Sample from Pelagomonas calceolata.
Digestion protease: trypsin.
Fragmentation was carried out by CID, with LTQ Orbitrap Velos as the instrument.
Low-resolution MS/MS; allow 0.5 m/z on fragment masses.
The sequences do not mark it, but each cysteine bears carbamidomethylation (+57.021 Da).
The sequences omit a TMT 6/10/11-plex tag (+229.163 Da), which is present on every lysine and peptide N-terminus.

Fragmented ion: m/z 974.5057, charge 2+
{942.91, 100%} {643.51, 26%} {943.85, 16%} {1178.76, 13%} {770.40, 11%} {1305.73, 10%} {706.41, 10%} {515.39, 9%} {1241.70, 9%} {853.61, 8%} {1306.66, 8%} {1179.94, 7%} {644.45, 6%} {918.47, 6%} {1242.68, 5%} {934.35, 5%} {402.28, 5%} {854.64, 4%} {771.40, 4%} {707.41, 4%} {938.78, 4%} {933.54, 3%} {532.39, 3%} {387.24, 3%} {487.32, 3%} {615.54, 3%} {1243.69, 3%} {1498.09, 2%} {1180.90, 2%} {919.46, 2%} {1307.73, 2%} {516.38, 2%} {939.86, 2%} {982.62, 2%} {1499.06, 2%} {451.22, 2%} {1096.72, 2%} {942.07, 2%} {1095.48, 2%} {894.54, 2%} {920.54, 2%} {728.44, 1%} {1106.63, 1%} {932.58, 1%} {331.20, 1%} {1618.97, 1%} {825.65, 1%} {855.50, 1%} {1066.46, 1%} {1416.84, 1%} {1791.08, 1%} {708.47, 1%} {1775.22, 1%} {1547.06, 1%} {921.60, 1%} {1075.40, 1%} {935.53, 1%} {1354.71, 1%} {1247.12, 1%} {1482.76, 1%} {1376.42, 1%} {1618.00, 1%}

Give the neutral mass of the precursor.
Applying (m/z − 1.00728) × 2 yields 1946.997 Da.

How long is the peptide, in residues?
15 residues.

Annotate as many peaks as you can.
451.22 -> y3 +M[Oxidation]ER | 770.40 -> y6 +GFD | 1305.73 -> y11 | 402.28 -> b2 +TA | 515.39 -> b3 +L | 643.51 -> b4 +Q | 853.61 -> b6 +PL | 1178.76 -> b9 +LPD | 487.32 -> a3 | 615.54 -> a4 | 938.78 -> a7 | 516.38 -> b3 iso1 | 644.45 -> b4 iso1 | 771.40 -> y6 iso1 | 854.64 -> b6 iso1 | 1179.94 -> b9 iso1 | 1306.66 -> y11 iso1

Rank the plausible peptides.
TALQPLLPDGFDM[Oxidation]ER
Assignment confidence: 0.99

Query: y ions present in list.
y3, y6 and y11.

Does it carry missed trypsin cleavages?
The peptide contains none.